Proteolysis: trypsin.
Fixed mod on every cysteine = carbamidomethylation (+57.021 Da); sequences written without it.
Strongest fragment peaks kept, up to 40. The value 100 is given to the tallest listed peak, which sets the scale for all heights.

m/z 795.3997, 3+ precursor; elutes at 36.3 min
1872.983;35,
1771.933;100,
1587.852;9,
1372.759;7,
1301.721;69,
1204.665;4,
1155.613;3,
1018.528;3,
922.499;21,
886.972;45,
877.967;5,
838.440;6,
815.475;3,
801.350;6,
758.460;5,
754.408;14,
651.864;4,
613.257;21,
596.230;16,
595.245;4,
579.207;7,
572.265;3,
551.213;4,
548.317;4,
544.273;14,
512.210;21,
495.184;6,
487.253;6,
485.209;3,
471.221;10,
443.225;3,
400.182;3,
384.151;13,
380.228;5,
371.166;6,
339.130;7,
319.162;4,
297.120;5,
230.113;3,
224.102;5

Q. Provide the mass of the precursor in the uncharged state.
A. 2383.177 Da; that is (m/z − 1.00728) times 3.

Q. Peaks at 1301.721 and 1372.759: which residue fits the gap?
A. The spacing of 71.038 matches alanine (A), whose residue mass is 71.037.

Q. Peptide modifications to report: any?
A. Yes. What should be reported: cyclisation to pyroglutamate on the N-terminus.

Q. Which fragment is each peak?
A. y19 = 1771.933; y14 = 1301.721; y20 = 1872.983; b6 = 613.257; y10 = 922.499; b5 = 512.210; b6-NH3 = 596.230; y6 = 544.273; y8 = 754.408; b4 = 384.151; internal PSSQA = 471.221; y17 = 1587.852; y15 = 1372.759; b5-NH3 = 495.184; y5 = 487.253; internal PGPK = 380.228; y13 = 1204.665; b6-H2O = 595.245; y3 = 319.162; internal PGPKPA = 548.317; internal QT = 230.113; internal PSSQ = 400.182

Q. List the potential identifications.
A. (-17.03)-QSANQTPSSQAPGPKPAPIGPAGDK - 0.99

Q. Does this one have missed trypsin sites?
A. No missed sites.